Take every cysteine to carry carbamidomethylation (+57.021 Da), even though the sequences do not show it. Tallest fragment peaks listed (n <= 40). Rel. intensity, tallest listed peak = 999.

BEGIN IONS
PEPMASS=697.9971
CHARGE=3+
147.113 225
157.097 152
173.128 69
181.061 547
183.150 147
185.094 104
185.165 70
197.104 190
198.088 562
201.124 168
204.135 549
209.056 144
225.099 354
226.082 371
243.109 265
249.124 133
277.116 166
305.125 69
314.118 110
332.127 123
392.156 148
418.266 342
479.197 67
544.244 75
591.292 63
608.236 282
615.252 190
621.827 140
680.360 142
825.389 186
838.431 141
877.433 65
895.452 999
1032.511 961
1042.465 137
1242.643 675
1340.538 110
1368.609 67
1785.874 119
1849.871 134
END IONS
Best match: QNPSM[+15.9949]FEPIHGSAFDITGK
Est. probability: 99%
Chemical formula: C92H138N24O30S | Mass error: -1.8 ppm | Backbone bonds with an ion: 9 of 18 | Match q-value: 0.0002 | Order taken from the database: Q1-N2, P3-E7, P8-I9, S12-A13, F14-D15, I16-T17
Matched peaks:
- y9, 895.452
- y10, 1032.511
- y12, 1242.643
- y2, 204.135
- b2-NH3, 226.082
- b2-H2O, 225.099
- y4, 418.266
- int PSM[+15.9949]FE, 608.236
- b2, 243.109
- y1, 147.113
- y4-NH3 2+, 201.124
- int FE, 277.116
- int PS-CO, 157.097
- y6, 680.360
- y8, 838.431
- y12 2+, 621.827
- b9-H2O, 1042.465
- y17, 1849.871
- int FE-CO, 249.124
- int PSM[+15.9949], 332.127
- y17-CH4SO, 1785.874
- int PSM[+15.9949]-H2O, 314.118
- int PS, 185.094
- int PSM[+15.9949]F, 479.197
- y9-H2O, 877.433

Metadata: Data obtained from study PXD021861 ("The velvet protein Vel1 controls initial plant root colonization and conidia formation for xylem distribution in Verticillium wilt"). The biological material was derived from Verticillium dahliae JR2. The sample: strain: JR2; material: mycelium; medium: potato dextrose medium; time: 72 h growth; extract: GFP-Trap affinity pull-down. Protease: trypsin. Mass spectrometer: Q Exactive HF. Fragment peaks have been charge-reduced to 1+ wherever their charge could be determined.